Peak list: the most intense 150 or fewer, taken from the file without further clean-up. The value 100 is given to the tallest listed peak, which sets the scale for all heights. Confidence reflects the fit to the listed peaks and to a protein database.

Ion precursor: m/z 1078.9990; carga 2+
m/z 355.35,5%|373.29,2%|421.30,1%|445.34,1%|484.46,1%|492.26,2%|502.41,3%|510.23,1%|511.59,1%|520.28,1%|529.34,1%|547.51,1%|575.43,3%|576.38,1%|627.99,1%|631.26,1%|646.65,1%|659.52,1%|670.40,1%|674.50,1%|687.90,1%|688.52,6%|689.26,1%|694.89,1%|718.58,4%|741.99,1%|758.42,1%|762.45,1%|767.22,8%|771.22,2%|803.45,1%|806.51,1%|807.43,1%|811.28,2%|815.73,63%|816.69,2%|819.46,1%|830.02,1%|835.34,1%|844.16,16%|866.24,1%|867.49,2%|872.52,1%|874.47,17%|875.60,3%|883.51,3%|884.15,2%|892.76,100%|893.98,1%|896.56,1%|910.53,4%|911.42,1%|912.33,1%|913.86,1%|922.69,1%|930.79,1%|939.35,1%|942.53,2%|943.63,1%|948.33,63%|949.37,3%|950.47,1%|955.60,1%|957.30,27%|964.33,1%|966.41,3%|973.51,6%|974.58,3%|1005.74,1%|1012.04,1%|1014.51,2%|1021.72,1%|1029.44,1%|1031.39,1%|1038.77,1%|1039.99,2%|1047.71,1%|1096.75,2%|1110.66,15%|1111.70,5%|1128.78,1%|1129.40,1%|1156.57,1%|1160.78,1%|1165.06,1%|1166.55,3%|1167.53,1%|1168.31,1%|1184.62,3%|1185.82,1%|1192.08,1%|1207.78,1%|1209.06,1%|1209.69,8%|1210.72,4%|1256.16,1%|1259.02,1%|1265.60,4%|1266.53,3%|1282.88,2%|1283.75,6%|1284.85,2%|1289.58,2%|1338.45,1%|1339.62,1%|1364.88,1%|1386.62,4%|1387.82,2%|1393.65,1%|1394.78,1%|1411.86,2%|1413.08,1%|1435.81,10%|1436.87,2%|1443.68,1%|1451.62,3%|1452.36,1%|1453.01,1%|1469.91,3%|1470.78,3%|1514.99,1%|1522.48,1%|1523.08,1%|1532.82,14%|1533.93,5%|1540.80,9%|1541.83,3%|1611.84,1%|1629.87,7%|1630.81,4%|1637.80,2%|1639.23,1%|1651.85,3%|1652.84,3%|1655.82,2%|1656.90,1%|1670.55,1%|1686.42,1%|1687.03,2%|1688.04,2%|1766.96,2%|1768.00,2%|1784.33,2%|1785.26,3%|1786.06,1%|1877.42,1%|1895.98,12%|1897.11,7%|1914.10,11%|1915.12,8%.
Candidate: EDEPGPPPEVHVWWEEPK
Confidence in the match: 99%
Next best: nothing close
Formula: C100H137N23O31 | Monoisotopic mass: 2155.9851 Da | Precursor error: -0.8 ppm | Peptide ends: one end was not made by the enzyme | Stretches of unproven order: P8-E9, P17-K18
Ion assignments:
mz,ion
892.76,y15(2+)
815.73,y13(2+)
948.33,b9
957.30,y16(2+)
874.47,y6
844.16,y14(2+)
1110.66,y8
1532.82,y12
1895.98,y16-17 or b16-18
1914.10,b16
1435.81,y11
767.22,y12(2+)
1915.12,b16+i
1209.69,y9
1629.87,y13
1283.75,b12
688.52,y5
973.51,y7
1111.70,y8+i
355.35,y3-18
1533.93,y12+i
1265.60,b12-18
718.58,y11(2+)
1630.81,y13+i
1210.72,y9+i
875.60,y6+i
974.58,y7+i
502.41,y4
1266.53,b12-18+i
1166.55,b11-18
1184.62,b11
949.37,b9+i
1284.85,b12+i
1014.51,y17(2+)
1436.87,y11+i
1637.80,b14-18
1167.53,b11-18+i
1185.82,b11+i

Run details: The peptides come from proteins digested with trypsin. Which instrument and fragmentation? LTQ Orbitrap and CID. The fragment scans are low resolution (about ±0.5 m/z).